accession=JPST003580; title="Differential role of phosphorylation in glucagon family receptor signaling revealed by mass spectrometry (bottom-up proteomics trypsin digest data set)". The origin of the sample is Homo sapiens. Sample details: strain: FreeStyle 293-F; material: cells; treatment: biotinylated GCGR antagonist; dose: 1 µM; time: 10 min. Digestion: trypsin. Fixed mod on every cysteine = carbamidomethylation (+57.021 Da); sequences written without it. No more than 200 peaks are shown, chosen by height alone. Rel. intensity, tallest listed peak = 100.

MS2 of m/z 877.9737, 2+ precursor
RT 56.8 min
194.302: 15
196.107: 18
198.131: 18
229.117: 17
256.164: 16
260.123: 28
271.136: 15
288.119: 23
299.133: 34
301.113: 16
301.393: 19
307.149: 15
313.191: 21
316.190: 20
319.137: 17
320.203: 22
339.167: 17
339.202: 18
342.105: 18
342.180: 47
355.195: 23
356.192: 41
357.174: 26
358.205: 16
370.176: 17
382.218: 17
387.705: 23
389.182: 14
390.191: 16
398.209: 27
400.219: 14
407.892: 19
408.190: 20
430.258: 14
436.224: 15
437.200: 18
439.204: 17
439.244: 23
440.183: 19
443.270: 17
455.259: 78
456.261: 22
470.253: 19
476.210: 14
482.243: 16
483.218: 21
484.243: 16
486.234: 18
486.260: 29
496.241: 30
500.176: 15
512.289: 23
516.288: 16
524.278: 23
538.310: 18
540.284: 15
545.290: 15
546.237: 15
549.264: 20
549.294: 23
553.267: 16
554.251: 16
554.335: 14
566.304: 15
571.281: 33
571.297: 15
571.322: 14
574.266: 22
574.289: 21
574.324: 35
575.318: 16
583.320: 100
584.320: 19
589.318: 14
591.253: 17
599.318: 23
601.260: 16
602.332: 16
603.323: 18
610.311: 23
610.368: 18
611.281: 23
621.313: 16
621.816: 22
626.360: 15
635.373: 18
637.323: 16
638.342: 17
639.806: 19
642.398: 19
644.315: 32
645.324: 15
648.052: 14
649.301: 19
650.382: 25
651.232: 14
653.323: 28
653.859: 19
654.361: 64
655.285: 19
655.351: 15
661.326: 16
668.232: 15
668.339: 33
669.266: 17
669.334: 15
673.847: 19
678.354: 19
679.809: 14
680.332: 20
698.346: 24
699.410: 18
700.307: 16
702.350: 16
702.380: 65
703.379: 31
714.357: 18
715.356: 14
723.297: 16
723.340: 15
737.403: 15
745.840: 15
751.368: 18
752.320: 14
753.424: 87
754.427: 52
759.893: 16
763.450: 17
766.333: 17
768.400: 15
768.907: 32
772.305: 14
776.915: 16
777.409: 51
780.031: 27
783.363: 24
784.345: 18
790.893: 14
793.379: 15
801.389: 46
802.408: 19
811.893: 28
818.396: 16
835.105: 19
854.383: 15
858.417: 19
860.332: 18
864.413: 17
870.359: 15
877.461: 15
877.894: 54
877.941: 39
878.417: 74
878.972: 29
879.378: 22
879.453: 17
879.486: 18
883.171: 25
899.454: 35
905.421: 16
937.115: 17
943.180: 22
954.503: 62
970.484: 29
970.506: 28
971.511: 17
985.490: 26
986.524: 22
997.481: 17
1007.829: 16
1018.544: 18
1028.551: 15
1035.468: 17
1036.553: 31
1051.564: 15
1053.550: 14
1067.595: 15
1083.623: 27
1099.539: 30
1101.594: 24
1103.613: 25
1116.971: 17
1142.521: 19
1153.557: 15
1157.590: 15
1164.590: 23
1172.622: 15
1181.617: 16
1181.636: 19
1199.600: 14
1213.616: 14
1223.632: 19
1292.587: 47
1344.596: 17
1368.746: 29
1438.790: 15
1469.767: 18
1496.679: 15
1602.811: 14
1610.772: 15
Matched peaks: y6 = 574.324; y7 +Q = 702.380; y11 = 1101.594; y12 +A = 1172.622; b3 +AQA = 271.136; b4 +A = 342.180; b5 +L = 455.259; b6 +Q = 583.320; b7 +A = 654.361; b8 +V = 753.424; b10 +NS = 954.503; b12 +VQ = 1181.636; y5-17 = 470.253; y10-17 = 985.490; b6-17 = 566.304; b7-17 = 637.323; b11-17 = 1036.553; b12-17 = 1164.590; a7 = 626.360; AAL internal = 256.164; ALQ internal = 313.191; GNLA internal = 356.192; VNSV internal = 400.219; b5 M+1 = 456.261; b6 M+1 = 584.320; y7 M+1 = 703.379; b8 M+1 = 754.427
Proposed sequence: AQAALQAVNSVQSGNLAL, 85%
Calculated monoisotopic mass: 1753.9323 Da
Intensity explained: 22%
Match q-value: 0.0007
Protein: Polypyrimidine tract-binding protein 1 (PTBP1, P26599)
Residues: 147-164
Protein's organism: Homo sapiens
Termini: one end was not made by the enzyme
Order taken from the database: A1-A3, N9-S10, S13-L18